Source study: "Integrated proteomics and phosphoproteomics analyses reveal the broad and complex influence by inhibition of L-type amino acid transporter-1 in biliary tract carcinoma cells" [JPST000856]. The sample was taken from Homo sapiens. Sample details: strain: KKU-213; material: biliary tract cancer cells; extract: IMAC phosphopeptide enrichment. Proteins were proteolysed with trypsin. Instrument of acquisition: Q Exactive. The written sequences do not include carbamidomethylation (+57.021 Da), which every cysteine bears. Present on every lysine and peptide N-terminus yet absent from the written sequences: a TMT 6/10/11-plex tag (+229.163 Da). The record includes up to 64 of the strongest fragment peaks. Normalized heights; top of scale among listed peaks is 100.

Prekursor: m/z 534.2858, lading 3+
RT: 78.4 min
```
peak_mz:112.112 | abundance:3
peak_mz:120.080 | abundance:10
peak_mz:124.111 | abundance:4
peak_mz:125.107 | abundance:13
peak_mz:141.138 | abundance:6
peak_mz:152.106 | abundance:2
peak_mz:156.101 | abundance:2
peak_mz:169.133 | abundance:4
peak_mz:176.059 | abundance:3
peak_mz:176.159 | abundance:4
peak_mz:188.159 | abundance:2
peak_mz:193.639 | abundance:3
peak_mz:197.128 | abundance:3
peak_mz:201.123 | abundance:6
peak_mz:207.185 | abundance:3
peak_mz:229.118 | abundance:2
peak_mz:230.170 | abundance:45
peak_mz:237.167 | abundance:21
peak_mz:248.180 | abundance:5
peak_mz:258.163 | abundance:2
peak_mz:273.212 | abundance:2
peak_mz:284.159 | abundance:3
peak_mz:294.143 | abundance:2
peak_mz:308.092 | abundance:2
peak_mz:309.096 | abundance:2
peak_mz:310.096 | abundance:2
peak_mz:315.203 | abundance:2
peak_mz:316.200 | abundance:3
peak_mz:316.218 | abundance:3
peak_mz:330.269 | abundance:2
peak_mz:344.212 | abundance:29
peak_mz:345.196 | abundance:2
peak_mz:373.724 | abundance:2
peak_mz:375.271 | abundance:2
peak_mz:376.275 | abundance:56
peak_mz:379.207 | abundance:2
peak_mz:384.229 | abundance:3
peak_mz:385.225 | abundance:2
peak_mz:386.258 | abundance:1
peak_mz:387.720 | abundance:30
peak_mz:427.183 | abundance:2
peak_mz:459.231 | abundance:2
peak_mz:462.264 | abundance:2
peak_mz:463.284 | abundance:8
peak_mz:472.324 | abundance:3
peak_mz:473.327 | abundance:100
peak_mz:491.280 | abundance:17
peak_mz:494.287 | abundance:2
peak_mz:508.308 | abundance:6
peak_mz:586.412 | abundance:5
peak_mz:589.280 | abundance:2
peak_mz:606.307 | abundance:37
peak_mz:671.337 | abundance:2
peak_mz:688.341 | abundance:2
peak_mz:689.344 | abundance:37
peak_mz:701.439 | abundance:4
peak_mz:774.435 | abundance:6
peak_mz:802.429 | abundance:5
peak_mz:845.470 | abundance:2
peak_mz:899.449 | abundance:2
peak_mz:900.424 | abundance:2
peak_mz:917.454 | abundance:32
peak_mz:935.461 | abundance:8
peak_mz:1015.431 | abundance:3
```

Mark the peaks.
{"376.275": "y1", "473.327": "y2", "237.167": "y2^2+", "586.412": "y3", "701.439": "y4", "344.212": "b1", "491.280": "b2", "606.307": "b3", "1015.431": "b6", "589.280": "b3-NH3", "689.344": "b4-H3PO4", "802.429": "b5-H3PO4", "917.454": "b6-H3PO4", "316.218": "a1", "463.284": "a2", "201.123": "internal LD-CO", "229.118": "internal LD", "120.080": "Imm-F", "230.170": "intact tag"}

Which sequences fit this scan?
  NFDT[Phospho]LDLPK [0.99]

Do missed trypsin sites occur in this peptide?
No, none.